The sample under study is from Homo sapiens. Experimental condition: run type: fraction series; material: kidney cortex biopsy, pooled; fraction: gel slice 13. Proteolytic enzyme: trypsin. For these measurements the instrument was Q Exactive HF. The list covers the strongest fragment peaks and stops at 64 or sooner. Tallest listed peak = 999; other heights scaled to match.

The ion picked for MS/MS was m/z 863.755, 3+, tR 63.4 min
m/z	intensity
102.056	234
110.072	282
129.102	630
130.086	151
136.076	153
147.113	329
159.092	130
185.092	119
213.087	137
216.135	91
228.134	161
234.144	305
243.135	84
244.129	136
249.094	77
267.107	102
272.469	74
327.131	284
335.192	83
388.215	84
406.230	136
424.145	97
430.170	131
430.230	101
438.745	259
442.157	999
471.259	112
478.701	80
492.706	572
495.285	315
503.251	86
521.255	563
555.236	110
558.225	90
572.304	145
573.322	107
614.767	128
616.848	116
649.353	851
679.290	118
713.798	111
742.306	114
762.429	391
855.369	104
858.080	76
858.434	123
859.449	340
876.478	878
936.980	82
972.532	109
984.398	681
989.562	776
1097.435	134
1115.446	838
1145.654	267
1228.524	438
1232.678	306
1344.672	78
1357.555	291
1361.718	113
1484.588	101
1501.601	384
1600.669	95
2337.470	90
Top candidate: (+26)-EGNDLYHEMIESGVINLKDATSK
Reliability: 90%
Alternative assignments: none found
Calculated mass: 2588.2428 Da; Intensity explained: 95%; Backbone bonds with an ion: 20 of 22; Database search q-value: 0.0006; Species: Homo sapiens; Order not shown by the fragments: E1-G2, Y6-H7
Labelled peaks:
102.056	234	immonium E
110.072	282	immonium H
129.102	630	y1-H2O
130.086	151	y1-NH3
136.076	153	immonium Y
147.113	329	y1
159.092	130	y3-H2O^2
185.092	119	a2
213.087	137	b2
216.135	91	y2-H2O
228.134	161	int. IN
234.144	305	y2
243.135	84	int. IE
244.129	136	int. KD
249.094	77	none
267.107	102	int. HE
272.469	74	none
327.131	284	b3
335.192	83	y3
388.215	84	y4-H2O
406.230	136	y4
424.145	97	b4-H2O
430.170	131	int. YHE
430.230	101	y8-NH3^2
438.745	259	y8^2
442.157	999	b4
471.259	112	int. NLKD
478.701	80	none
492.706	572	b8^2
495.285	315	y9^2
503.251	86	y5-H2O
521.255	563	y5
555.236	110	b5
558.225	90	b9^2
572.304	145	none
573.322	107	y11^2
614.767	128	b10^2
616.848	116	y12^2
649.353	851	y6
679.290	118	b11^2
713.798	111	b12-H2O^2
742.306	114	b13-H2O^2
762.429	391	y7
855.369	104	b7
858.080	76	parent-NH3^3
858.434	123	none
859.449	340	y8-NH3
876.478	878	y8
936.980	82	none
972.532	109	y9-NH3
984.398	681	b8
989.562	776	y9
1097.435	134	b9-H2O
1115.446	838	b9
1145.654	267	y11
1228.524	438	b10
1232.678	306	y12
1344.672	78	none
1357.555	291	b11
1361.718	113	y13
1484.588	101	b13-NH3
1501.601	384	b13
1600.669	95	b14
2337.470	90	none